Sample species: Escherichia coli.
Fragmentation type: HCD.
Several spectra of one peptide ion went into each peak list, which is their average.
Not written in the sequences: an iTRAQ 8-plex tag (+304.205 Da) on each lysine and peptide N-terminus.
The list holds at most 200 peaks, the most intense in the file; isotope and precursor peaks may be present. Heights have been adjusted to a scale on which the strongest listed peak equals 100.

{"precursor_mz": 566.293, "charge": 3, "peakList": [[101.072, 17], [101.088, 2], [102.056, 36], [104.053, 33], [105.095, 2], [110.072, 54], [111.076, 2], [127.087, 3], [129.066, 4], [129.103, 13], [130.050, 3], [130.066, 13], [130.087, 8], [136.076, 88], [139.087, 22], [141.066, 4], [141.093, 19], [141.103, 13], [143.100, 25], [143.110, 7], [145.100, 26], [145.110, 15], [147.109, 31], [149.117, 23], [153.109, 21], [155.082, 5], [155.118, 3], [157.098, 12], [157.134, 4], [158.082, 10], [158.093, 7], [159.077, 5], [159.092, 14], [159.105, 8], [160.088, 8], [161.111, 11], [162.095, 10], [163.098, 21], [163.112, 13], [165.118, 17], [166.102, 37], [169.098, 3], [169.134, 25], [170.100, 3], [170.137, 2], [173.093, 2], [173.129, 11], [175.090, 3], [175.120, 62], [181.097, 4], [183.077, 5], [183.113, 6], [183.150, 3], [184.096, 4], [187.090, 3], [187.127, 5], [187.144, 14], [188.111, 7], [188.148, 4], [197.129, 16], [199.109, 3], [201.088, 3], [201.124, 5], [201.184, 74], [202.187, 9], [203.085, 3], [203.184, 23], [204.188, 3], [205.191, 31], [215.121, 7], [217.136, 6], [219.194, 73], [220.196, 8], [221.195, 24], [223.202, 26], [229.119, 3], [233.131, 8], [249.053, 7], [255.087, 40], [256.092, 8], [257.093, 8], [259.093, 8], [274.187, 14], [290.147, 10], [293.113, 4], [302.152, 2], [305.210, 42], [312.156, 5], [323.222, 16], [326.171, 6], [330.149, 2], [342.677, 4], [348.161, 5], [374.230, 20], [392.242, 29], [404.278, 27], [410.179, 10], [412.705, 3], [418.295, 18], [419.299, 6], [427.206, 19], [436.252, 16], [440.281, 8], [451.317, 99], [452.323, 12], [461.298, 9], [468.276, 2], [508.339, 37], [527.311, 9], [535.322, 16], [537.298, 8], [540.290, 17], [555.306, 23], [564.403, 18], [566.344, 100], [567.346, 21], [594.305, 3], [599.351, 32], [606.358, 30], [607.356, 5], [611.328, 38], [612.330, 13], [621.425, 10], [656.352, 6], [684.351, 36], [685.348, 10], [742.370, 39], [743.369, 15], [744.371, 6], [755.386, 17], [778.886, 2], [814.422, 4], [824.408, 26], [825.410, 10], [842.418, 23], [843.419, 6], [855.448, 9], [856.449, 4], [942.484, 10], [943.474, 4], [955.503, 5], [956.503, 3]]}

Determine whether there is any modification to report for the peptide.
No, nothing to report.

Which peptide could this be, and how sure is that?
SYEASLMALHDR (confidence 99%)

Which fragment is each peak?
imm(Y)	136.076
y1	175.120
imm(H)	110.072
whole tag	305.210
y6	742.370
y5	611.328
b3	684.351
imm(E)	102.056
imm(M)	104.053
b1	392.242
b5-H2O	824.408
b2	555.306
b5	842.418
y3	427.206
b4	755.386
y4	540.290
y6+i	743.369
y5+i	612.330
b5-H2O+i	825.410
y2	290.147
y3-NH3	410.179
b3+i	685.348
y8	942.484
y7	855.448
a2	527.311
b2-H2O	537.298
y1-NH3	158.093
y6+2i	744.371
b5+i	843.419
a3	656.352
b6	955.503
y8+i	943.474
a5	814.422
y7+i	856.449
y5-NH3	594.305
b6+i	956.503
imm(H)+i	111.076

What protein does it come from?
Formate acetyltransferase 1 (pflB, P09373), residues 506 to 517; number of other genes with the same peptide: 1.

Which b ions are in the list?
b1, b2, b3, b4, b5 and b6.

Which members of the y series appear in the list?
y1, y2, y3, y4, y5, y6, y7 and y8.